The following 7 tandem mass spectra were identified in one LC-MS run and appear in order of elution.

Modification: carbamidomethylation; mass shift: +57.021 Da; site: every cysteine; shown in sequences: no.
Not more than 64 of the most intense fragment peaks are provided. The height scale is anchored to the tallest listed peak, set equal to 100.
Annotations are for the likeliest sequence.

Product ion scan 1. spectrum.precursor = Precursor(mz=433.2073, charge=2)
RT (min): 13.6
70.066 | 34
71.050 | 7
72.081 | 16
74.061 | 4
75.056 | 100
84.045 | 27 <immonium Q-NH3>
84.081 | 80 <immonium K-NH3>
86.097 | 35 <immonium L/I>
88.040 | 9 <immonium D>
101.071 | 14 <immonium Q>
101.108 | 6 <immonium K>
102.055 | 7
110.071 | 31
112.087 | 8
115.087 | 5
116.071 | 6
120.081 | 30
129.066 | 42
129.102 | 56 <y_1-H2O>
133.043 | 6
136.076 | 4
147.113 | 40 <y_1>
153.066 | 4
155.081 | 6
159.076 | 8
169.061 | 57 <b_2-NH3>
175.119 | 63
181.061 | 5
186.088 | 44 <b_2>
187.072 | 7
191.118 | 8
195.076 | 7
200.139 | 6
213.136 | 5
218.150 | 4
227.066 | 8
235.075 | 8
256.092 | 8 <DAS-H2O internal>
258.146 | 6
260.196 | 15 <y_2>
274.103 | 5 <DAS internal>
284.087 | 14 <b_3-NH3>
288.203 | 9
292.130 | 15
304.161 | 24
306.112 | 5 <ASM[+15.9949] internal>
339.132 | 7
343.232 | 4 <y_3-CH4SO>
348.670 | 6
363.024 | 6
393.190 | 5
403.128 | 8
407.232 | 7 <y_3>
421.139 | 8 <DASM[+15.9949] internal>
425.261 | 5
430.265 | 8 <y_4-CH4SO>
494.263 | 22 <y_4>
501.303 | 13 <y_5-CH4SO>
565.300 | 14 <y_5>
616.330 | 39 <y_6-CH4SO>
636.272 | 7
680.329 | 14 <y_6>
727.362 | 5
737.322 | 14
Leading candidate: GQDASM[+15.9949]IK - 99%
Explained intensity: 49% | Bond coverage: 6 of 7 | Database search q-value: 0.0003

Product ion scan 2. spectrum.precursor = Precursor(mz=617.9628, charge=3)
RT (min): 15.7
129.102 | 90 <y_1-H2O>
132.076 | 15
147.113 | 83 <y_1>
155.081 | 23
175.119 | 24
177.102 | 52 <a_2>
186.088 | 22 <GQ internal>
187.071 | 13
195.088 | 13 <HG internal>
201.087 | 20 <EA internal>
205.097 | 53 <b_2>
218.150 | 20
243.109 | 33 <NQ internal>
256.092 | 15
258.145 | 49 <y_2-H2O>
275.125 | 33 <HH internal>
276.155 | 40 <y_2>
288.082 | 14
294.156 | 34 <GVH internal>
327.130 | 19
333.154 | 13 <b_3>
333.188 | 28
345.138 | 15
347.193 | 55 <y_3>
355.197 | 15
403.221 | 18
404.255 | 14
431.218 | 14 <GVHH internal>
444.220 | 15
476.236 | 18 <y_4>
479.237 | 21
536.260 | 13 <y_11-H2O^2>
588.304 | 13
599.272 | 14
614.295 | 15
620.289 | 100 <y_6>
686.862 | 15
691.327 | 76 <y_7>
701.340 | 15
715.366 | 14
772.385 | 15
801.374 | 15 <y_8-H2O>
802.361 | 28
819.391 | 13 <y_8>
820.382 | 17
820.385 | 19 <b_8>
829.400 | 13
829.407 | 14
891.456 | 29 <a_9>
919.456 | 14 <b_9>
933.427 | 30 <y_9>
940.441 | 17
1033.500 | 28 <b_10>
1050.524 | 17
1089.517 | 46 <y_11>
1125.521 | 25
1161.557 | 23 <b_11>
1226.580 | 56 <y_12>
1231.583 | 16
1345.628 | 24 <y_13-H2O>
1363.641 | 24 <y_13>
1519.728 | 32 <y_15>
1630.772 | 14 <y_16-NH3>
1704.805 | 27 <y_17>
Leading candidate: FGQGVHHGVNQAGSEAEK - 99%
Explained intensity: 70% | Bond coverage: 15 of 17 | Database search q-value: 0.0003

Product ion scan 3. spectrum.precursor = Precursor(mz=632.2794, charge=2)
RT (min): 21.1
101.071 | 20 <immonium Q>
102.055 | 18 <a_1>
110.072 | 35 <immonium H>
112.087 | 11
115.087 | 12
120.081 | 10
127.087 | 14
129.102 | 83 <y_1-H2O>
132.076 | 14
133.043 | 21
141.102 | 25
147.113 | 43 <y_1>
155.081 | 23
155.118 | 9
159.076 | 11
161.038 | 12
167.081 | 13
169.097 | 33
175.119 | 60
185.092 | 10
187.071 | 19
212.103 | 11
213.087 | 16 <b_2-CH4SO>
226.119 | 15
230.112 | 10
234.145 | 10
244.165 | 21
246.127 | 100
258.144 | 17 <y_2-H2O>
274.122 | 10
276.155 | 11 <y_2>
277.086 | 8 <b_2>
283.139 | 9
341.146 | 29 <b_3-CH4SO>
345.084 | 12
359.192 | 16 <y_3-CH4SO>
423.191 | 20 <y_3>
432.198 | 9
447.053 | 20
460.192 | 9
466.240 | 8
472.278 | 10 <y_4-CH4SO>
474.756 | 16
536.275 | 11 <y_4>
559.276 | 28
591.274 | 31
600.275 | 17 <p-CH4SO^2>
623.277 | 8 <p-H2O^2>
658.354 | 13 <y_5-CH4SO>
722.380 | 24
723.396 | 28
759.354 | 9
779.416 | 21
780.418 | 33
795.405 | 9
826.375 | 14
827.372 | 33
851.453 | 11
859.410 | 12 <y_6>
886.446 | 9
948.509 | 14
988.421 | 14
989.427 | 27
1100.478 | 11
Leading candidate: EM[+15.9949]QHWIM[+15.9949]EK - 90%
Explained intensity: 31% | Bond coverage: 6 of 8 | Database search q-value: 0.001

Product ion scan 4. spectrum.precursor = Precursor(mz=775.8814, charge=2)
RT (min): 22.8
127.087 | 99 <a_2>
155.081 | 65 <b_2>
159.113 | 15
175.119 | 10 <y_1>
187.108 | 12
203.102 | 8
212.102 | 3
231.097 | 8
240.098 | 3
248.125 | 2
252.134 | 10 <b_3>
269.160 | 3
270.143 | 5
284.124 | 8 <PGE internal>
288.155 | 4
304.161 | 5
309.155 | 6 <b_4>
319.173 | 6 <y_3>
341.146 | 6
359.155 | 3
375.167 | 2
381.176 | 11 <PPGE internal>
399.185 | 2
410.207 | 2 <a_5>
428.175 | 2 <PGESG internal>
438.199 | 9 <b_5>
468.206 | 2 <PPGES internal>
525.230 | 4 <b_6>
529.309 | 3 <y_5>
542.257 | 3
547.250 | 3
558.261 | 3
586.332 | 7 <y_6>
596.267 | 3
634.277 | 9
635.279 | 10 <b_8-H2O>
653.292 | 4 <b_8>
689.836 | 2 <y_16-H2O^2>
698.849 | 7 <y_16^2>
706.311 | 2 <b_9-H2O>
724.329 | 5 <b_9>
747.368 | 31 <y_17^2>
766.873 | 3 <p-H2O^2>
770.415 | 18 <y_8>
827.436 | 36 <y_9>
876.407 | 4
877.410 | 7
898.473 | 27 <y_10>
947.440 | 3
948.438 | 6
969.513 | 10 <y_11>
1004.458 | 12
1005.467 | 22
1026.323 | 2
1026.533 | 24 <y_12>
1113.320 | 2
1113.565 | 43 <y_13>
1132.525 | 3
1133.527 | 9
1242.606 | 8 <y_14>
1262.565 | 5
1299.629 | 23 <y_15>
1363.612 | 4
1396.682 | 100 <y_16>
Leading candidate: GPPGESGAAGPSGPIGSR - 99%
Explained intensity: 77% | Bond coverage: 14 of 17 | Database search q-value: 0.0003
Probably mixed in: SVTEQGAELSNEER, charge 2, m/z 774.86; its peaks: 187.108 -> b_2, 288.155 -> b_3, 304.161 -> y_2, 547.250 -> y_4, 634.277 -> y_5, 876.407 -> y_7, 947.440 -> y_8, 1004.458 -> y_9, 1132.525 -> y_10

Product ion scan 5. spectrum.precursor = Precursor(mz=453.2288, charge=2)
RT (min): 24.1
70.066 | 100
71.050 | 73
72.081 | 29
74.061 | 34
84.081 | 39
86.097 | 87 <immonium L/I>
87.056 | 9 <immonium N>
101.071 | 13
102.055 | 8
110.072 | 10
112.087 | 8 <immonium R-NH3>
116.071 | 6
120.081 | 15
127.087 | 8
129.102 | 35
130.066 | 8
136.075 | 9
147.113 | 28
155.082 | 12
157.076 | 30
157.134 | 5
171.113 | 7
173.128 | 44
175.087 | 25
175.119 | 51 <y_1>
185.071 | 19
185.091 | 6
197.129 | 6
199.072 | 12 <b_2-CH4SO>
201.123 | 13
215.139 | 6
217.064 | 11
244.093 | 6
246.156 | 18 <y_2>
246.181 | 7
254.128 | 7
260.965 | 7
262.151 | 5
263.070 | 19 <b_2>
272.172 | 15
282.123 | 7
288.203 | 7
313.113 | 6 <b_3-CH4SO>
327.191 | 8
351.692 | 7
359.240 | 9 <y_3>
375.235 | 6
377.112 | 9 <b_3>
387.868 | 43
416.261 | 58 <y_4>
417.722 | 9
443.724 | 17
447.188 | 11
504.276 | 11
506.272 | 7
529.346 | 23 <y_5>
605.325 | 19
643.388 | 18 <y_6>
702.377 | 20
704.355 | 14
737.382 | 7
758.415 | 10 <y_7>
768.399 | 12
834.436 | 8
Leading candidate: M[+15.9949]DNLGLAR - 99%
Explained intensity: 28% | Bond coverage: 7 of 7 | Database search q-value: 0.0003

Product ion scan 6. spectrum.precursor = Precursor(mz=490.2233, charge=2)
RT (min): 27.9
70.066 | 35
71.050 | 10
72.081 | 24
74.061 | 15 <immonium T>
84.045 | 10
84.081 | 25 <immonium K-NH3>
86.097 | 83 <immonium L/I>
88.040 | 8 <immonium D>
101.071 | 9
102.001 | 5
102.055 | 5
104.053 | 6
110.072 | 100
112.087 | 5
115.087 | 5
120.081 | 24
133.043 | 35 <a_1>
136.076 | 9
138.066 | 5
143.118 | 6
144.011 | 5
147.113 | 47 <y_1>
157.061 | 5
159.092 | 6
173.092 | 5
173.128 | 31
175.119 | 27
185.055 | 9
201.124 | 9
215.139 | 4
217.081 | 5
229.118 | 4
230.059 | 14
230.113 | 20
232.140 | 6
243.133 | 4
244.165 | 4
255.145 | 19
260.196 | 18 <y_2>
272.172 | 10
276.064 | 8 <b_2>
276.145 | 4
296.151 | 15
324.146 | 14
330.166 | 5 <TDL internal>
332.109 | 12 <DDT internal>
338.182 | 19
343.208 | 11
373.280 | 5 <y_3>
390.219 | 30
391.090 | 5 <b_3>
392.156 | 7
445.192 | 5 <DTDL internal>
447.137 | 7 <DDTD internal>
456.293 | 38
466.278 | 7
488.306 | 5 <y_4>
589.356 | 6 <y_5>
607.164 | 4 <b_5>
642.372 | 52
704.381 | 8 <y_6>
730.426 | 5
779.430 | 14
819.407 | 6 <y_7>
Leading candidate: CDDTDLLK - 99%
Explained intensity: 32% | Bond coverage: 7 of 7 | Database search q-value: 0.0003

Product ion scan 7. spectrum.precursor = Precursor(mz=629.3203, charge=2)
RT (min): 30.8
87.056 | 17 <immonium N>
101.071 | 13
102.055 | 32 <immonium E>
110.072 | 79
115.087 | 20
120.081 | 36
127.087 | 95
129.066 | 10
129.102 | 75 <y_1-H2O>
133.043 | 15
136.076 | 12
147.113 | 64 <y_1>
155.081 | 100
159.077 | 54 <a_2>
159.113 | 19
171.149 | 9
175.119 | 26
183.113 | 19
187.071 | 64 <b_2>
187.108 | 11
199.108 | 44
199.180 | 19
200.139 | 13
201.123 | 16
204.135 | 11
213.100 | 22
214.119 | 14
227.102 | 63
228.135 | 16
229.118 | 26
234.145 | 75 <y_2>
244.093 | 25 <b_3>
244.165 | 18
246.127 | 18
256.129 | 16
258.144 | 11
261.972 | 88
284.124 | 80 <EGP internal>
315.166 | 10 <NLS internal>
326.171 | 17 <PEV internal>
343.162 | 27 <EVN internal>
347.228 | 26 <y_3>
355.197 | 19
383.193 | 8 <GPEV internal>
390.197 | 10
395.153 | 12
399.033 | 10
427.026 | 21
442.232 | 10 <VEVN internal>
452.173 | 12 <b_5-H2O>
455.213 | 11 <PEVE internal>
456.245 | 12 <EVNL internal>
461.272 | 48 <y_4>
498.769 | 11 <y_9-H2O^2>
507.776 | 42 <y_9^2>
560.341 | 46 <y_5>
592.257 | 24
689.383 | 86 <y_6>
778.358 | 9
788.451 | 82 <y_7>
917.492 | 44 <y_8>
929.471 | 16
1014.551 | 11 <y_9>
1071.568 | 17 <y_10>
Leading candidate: GEGPEVEVNLSK - 99%
Explained intensity: 51% | Bond coverage: 10 of 11 | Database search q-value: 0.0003

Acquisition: The origin of the sample is Canis lupus familiaris. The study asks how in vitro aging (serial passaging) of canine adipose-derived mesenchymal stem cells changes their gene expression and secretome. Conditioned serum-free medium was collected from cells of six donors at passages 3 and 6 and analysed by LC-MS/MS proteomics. Conditions of this sample: strain: adipose-derived mesenchymal stem cells; material: secretome (conditioned culture medium); health: healthy donor; medium: serum-free DMEM low glucose, 48 h; extract: TCA/deoxycholate protein precipitation, trypsin digest. Enzyme used for proteolysis: trypsin. Analysis was carried out on Q Exactive Plus.